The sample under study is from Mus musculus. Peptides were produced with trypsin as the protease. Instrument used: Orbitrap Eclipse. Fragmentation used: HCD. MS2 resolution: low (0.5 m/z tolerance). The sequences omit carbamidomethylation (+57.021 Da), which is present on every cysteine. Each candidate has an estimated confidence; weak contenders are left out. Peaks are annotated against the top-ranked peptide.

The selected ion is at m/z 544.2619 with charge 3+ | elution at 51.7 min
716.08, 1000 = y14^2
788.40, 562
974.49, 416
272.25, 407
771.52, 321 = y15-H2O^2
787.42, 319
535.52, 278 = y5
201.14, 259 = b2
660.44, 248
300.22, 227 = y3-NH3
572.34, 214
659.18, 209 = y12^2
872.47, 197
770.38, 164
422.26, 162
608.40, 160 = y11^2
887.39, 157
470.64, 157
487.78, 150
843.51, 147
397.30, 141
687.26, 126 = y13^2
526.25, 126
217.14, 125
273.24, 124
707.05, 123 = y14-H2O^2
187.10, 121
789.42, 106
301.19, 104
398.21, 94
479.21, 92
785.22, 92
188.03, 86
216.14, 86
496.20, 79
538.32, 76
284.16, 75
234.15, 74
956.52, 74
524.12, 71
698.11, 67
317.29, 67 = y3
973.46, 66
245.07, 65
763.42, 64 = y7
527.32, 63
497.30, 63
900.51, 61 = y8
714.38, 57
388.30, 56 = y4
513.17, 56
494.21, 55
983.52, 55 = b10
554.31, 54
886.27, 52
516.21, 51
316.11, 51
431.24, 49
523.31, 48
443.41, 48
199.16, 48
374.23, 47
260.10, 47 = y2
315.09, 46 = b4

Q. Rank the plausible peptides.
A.
1. AEGGTGEEHDLFAGLK - 90%
2. GPYHAMMAARGGGAGAR - 5%
Another sequence also explains some of the peaks.

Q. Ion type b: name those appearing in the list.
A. b2, b4 and b10.

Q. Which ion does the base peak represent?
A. Ion y14^2 is the peak at m/z 716.08: the last 14 residues (GGTGEEHDLFAGLK), charge 2+.

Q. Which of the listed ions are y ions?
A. y2, y3, y4, y5, y7, y8, y11, y12, y13 and y14.